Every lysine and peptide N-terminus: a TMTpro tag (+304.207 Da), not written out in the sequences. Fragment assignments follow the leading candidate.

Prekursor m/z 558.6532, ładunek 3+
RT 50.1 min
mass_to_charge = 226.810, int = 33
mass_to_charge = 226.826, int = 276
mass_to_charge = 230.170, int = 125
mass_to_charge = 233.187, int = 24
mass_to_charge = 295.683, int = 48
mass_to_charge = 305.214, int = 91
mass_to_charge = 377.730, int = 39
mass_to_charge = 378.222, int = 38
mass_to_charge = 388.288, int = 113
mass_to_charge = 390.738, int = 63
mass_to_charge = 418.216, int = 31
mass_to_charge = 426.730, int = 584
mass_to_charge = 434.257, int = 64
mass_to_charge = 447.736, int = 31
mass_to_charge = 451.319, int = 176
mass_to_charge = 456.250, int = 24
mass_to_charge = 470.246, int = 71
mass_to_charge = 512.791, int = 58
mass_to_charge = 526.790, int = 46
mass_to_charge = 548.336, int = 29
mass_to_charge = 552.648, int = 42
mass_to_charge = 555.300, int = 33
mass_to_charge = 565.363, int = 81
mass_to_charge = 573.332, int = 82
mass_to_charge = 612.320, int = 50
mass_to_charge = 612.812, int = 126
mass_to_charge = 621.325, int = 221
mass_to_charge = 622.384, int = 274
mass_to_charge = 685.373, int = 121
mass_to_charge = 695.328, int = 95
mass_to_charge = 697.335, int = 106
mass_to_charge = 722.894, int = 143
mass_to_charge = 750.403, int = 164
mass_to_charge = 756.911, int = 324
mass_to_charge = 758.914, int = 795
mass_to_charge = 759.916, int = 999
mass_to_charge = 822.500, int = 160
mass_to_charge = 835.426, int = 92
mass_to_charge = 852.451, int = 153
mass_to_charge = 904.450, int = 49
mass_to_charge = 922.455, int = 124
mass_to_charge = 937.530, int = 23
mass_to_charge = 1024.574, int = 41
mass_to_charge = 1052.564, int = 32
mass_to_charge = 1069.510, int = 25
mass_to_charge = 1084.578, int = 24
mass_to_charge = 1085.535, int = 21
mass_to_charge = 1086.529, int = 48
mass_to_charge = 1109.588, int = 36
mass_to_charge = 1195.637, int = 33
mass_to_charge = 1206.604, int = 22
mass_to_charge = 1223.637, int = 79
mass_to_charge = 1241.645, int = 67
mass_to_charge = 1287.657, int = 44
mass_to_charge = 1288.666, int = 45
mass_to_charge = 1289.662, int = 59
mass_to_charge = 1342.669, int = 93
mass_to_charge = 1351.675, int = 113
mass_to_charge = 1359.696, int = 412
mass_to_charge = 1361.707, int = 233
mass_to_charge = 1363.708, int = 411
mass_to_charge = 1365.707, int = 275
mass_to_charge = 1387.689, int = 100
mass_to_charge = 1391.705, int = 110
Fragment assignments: 451.319 [y1 +K]; 565.363 [y2 +N]; 622.384 [y3 +G]; 822.500 [y5 +SL]; 937.530 [y6 +D]; 434.257 [b1 +E]; 295.683 [b2^2+ +R]; 852.451 [b4 +FD]; 426.730 [b4^2+]; 470.246 [b5^2+ +S]; 1052.564 [b6 +L]; 526.790 [b6^2+]; 1109.588 [b7 +G]; 555.300 [b7^2+]; 1223.637 [b8 +N]; 612.320 [b8^2+]; 548.336 [y2-NH3]; 573.332 [b2-NH3]; 835.426 [b4-NH3]; 418.216 [b4-NH3^2+]; 922.455 [b5-NH3]; 1206.604 [b8-NH3]; 1024.574 [a6]; 1195.637 [a8]; 552.648 [precursor-H2O^3+]; 305.214 [whole tag]
Proposed sequence: ERFDSLGNK (firm)
Share of listed intensity explained: 29%; Bonds covered: 8 of 8; Measured neutral mass: 1672.938 Da; Residues the ladder does not order: none

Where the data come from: Digestion enzyme: trypsin. What were the spectra measured on? Orbitrap Fusion Lumos.